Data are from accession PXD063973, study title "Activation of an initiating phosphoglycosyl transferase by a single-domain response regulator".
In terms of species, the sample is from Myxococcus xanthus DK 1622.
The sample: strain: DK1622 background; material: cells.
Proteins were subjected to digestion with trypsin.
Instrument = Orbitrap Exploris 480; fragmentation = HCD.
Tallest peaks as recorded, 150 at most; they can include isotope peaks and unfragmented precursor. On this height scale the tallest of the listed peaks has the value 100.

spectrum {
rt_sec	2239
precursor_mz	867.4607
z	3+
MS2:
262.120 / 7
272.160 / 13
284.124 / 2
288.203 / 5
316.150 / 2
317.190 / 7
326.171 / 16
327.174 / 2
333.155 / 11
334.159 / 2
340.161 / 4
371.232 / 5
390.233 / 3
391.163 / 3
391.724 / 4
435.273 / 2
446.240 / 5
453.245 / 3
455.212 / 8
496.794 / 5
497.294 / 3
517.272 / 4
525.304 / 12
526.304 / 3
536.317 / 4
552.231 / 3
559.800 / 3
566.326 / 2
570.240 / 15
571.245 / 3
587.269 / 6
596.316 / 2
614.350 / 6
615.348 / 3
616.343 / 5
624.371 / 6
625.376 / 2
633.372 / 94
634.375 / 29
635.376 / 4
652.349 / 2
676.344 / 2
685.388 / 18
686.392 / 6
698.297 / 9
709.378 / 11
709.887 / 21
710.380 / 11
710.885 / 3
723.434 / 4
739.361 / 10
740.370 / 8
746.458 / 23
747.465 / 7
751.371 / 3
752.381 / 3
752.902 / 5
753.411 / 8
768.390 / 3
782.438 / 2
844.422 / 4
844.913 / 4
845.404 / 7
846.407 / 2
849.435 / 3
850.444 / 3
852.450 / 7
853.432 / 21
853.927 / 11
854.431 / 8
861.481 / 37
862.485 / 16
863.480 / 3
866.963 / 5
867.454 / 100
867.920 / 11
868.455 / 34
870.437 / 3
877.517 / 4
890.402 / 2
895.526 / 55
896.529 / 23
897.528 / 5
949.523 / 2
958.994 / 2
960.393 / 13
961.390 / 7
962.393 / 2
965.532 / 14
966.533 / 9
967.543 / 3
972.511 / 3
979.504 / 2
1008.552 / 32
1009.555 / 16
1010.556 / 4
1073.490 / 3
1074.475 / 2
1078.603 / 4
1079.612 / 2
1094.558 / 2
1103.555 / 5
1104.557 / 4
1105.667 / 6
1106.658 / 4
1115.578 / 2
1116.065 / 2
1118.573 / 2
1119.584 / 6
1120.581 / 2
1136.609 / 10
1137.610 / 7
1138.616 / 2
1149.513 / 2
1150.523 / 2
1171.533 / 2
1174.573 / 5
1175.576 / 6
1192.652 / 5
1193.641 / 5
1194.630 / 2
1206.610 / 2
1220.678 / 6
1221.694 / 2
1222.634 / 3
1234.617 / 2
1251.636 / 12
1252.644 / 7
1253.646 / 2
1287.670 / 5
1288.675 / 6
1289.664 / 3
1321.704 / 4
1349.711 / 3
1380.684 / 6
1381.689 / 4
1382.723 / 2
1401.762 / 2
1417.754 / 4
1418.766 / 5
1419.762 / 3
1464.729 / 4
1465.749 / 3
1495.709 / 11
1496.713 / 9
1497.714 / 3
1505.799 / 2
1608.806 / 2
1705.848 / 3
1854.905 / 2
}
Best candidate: TAVVKDAPLPLDEDQFDIPTFLR
Reliability: firm
Not ruled out: none
PTMs: none; Calculated monoisotopic mass: 2599.3534 Da; Precursor error: +2.7 ppm; Intensity explained: 65%; Protein: Cell division protein FtsZ (ftsZ, Q1D0T7); Residues: 375-397; Organism: Myxococcus xanthus; Precursor neutral mass: 2599.360 Da; Order taken from the database: T1-V3, K5-D6, L22-R23
Identified fragments: 272.16 = b3 | 284.12 = internal-DAP | 288.20 = y2 | 317.19 = y5 2+ | 326.17 = internal-PLD | 327.17 = internal-PLD iso1 | 371.23 = b4 | 391.16 = internal-DQF | 391.72 = b8 2+ | 435.27 = y3 | 455.21 = internal-PLDE | 496.79 = b10 2+ | 497.29 = b10 2+ iso1 | 536.32 = y4 | 559.80 = y9-H2O 2+ | 570.24 = internal-PLDED | 571.25 = internal-PLDED iso1 | 614.35 = b6 | 615.35 = b6 iso1 | 616.34 = y5-NH3 | 633.37 = y5 | 634.38 = y5 iso1 | 635.38 = y5 iso2 | 685.39 = b7 | 686.39 = b7 iso1 | 698.30 = internal-PLDEDQ | 739.36 = y12-H2O 2+ | 746.46 = y6 | 747.47 = y6 iso1 | 782.44 = b8 | 844.42 = y14-H2O 2+ | 844.91 = y14-NH3 2+ | 853.43 = y14 2+ | 853.93 = y14 2+ iso1 | 854.43 = y14 2+ iso2 | 861.48 = y7 | 862.49 = y7 iso1 | 867.45 = precursor 3+ | 870.44 = b16 2+ | 877.52 = b9-H2O | 895.53 = b9 | 896.53 = b9 iso1 | 897.53 = b9 iso2 | 1008.55 = y8 | 1009.56 = y8 iso1 | 1010.56 = y8 iso2 | 1105.67 = b11 | 1115.58 = y19 2+ | 1119.58 = y9-NH3 | 1120.58 = y9-NH3 iso1 | 1136.61 = y9 | 1137.61 = y9 iso1 | 1138.62 = y9 iso2 | 1220.68 = b12 | 1234.62 = y10-NH3 | 1251.64 = y10 | 1252.64 = y10 iso1 | 1253.65 = y10 iso2 | 1380.68 = y11 | 1381.69 = y11 iso1 | 1495.71 = y12 | 1496.71 = y12 iso1 | 1497.71 = y12 iso2 | 1608.81 = y13 | 1705.85 = y14 | 1854.91 = b17